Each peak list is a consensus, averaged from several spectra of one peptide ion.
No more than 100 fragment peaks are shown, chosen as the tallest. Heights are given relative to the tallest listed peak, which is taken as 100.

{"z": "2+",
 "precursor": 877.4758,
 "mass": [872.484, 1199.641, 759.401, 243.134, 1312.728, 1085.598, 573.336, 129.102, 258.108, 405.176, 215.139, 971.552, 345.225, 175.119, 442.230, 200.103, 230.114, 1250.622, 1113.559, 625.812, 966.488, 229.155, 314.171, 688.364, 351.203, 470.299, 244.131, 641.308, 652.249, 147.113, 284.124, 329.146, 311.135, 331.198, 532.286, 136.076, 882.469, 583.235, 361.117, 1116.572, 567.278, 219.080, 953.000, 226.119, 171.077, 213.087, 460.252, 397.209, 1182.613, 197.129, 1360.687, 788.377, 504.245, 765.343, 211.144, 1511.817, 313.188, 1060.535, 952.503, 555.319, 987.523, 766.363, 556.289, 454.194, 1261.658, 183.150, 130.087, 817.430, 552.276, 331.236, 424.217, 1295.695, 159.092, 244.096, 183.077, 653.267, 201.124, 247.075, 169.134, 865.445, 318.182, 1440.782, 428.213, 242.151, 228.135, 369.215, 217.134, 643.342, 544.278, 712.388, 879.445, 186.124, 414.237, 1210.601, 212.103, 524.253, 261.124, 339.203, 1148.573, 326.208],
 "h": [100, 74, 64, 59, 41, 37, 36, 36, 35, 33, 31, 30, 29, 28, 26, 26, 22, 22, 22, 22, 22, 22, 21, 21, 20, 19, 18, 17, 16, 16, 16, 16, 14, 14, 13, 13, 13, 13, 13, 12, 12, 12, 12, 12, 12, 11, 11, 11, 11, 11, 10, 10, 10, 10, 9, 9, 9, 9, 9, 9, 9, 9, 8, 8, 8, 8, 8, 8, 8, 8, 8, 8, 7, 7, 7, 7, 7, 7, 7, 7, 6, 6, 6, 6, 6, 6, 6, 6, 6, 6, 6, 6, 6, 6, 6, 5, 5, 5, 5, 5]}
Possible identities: {"IEAQLNNVIADLDAVR": 0.99}
Modified residues: none | Matched intensity: 49% | Cleavages seen: 13 of 15
Assignments: y1 = 175.119, internal AQ = 200.103, a2 = 215.139, internal LN = 228.135, internal QL = 242.151, b2 = 243.134, internal EAQ-H2O = 311.135, internal AQL = 313.188, b3 = 314.171, internal EAQ = 329.146, y3 = 345.225, a4 = 414.237, b4-H2O = 424.217, b4 = 442.230, y4 = 460.252, b5 = 555.319, y5 = 573.336, y6 = 688.364, y13-NH3++ = 712.388, y7 = 759.401, b8-NH3 = 865.445, y8 = 872.484, b8 = 882.469, y9 = 971.552, y10 = 1085.598, y11-NH3 = 1182.613, y11 = 1199.641, y12-NH3 = 1295.695, y12 = 1312.728, y13 = 1440.782, y14 = 1511.817

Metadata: The sample was sourced from Escherichia coli. These are HCD spectra.